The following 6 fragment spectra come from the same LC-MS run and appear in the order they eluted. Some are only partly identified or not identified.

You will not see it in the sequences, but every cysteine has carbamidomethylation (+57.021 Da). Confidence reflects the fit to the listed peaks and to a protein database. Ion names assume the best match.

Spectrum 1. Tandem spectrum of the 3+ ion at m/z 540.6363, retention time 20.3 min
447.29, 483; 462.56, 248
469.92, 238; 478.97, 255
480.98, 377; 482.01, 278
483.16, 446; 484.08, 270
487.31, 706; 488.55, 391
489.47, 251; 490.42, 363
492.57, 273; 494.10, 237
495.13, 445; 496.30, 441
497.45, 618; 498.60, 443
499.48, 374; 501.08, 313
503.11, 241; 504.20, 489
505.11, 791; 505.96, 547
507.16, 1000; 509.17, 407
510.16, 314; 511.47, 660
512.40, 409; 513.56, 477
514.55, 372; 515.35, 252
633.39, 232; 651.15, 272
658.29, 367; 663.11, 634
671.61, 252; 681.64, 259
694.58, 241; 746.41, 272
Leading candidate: unknown

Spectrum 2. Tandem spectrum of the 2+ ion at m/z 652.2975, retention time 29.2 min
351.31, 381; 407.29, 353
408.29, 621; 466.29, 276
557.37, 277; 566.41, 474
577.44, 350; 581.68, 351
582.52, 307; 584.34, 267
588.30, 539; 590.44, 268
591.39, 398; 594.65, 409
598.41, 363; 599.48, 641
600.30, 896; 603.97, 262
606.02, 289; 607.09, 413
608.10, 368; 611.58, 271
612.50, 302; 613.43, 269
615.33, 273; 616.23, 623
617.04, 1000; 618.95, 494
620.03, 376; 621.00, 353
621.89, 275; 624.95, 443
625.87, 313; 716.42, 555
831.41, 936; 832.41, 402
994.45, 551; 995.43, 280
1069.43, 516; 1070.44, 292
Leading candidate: no reliable match

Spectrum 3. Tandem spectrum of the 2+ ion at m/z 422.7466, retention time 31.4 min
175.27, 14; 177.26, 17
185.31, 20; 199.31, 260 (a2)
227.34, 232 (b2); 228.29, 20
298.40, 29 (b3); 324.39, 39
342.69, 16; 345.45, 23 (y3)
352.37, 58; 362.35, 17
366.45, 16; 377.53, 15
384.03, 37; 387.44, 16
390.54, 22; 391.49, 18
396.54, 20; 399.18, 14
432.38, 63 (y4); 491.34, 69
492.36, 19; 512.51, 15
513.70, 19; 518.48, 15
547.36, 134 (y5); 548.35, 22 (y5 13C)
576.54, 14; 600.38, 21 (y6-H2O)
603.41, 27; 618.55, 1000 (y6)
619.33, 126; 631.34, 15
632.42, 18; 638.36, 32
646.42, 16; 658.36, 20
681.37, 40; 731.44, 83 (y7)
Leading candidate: ILADSGIR 95%
Modifications: none; Intensity explained: 70%; Source protein: L-lactate dehydrogenase (lldD, Q88DT3)

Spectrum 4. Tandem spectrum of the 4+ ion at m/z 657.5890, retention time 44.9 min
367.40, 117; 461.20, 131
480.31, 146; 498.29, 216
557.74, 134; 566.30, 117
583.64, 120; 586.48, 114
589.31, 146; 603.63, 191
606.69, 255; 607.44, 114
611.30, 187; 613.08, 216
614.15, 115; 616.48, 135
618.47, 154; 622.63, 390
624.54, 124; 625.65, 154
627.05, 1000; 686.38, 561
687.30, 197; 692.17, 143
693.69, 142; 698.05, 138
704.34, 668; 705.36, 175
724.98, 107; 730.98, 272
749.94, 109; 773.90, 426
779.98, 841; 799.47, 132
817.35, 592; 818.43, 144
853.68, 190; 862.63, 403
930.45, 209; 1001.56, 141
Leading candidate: not identified

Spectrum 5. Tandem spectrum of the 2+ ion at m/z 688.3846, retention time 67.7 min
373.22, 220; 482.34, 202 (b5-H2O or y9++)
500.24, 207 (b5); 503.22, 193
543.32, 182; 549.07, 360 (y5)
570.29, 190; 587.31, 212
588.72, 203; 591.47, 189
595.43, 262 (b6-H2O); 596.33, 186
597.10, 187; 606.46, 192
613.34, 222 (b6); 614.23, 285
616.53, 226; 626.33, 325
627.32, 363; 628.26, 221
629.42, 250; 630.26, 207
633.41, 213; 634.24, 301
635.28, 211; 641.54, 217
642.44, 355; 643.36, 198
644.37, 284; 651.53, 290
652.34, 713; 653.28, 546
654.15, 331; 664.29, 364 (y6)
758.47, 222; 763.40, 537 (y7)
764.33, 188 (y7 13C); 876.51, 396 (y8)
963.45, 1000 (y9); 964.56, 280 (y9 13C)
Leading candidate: LSLVSLVDSVTDK 95%
Modifications: none; Intensity explained: 34%; Source protein: RecF/RecN/SMC N-terminal domain-containing protein (PP_3692, Q88GM9)

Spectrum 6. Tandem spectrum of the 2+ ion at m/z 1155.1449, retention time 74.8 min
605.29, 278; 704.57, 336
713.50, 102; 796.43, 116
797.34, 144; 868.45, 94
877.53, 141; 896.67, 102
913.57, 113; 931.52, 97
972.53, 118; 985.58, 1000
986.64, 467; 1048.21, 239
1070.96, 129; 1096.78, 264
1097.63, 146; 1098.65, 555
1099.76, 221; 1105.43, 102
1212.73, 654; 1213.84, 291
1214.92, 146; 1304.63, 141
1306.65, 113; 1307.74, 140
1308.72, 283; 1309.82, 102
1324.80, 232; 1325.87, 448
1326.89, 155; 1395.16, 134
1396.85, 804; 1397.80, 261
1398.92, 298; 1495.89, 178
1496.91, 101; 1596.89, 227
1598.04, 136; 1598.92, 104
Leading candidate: no reliable match

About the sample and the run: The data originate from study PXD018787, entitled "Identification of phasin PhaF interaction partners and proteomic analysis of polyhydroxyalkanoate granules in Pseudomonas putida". The sample was sourced from Pseudomonas putida KT2440. The sample: strain: KT2440; material: PHA granules; medium: M63 nitrogen-limited minimal medium with 15 mM sodium octanoate; time: 24 hours; extract: sucrose gradient granule isolation. The proteins underwent trypsin digestion. Acquired on LTQ Orbitrap Velos with CID. Expect fragment mass errors of up to 0.5 m/z.